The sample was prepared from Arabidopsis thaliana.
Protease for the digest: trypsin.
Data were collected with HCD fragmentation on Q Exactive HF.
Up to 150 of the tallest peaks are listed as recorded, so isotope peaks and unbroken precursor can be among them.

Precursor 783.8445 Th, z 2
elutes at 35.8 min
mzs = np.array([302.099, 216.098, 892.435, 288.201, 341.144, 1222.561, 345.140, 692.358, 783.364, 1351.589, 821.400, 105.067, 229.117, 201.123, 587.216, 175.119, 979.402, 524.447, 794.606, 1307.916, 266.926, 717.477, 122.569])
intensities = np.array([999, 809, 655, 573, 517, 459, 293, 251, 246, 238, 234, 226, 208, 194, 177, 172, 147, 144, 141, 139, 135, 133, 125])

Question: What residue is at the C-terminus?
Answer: The residue is arginine (R).

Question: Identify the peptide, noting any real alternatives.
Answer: SQESNEAESTTDLR
Probability: 99%

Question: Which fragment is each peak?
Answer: 175.12 [y1]; 201.12 [internal DL-CO]; 216.10 [b2]; 229.12 [internal DL]; 288.20 [y2]; 345.14 [b3]; 692.36 [y6]; 821.40 [y7]; 892.44 [y8]; 1222.56 [y11]; 1351.59 [y12]

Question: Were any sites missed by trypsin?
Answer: Zero.

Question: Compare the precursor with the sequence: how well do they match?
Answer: The expected m/z is 783.8475, making the error -3.9 ppm.

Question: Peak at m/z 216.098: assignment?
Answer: The peak at m/z 216.098 is assigned to b2, which represents the first 2 residues (SQ), charge 1+.

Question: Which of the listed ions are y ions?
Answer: y1, y2, y6, y7, y8, y11 and y12.